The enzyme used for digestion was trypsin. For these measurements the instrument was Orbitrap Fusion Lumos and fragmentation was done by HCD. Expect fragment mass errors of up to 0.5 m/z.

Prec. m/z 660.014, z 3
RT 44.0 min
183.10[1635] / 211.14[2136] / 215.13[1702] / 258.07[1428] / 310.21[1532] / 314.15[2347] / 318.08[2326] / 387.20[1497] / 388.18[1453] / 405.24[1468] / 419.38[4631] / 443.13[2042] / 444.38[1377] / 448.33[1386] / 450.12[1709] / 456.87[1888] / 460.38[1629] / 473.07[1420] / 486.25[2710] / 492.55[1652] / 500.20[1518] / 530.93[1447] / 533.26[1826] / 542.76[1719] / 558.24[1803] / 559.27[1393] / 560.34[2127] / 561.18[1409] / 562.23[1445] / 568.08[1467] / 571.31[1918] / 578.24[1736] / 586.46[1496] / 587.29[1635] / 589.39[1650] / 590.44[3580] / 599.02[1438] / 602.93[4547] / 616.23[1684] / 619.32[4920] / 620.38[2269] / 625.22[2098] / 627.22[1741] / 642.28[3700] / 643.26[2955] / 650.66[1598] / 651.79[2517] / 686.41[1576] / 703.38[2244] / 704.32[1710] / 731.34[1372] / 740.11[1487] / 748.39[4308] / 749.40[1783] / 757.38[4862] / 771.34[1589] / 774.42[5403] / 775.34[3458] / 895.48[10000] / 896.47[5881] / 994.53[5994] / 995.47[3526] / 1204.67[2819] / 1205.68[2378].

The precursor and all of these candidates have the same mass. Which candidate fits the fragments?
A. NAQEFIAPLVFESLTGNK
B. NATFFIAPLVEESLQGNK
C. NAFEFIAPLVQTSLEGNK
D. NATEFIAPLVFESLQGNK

Chosen: A (NAQEFIAPLVFESLTGNK). Number of matched b and y ions: 15 for A, 5 for B, 3 for C and 7 for D.

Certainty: 0.99
Peak annotations: 318.08 [y3], 419.38 [y4], 619.32 [y6], 310.21 [y6++], 748.39 [y7], 895.48 [y8], 448.33 [y8++], 994.53 [y9], 1204.67 [y11], 602.93 [y11++], 314.15 [b3], 443.13 [b4], 590.44 [b5], 703.38 [b6], 774.42 [b7], 542.76 [b10++], 731.34 [y7-NH3], 757.38 [b7-NH3], 533.26 [b10-H2O++], 562.23 [a5], 620.38 [y6 iso1], 749.40 [y7 iso1], 775.34 [b7 iso1], 896.47 [y8 iso1], 995.47 [y9 iso1], 1205.68 [y11 iso1]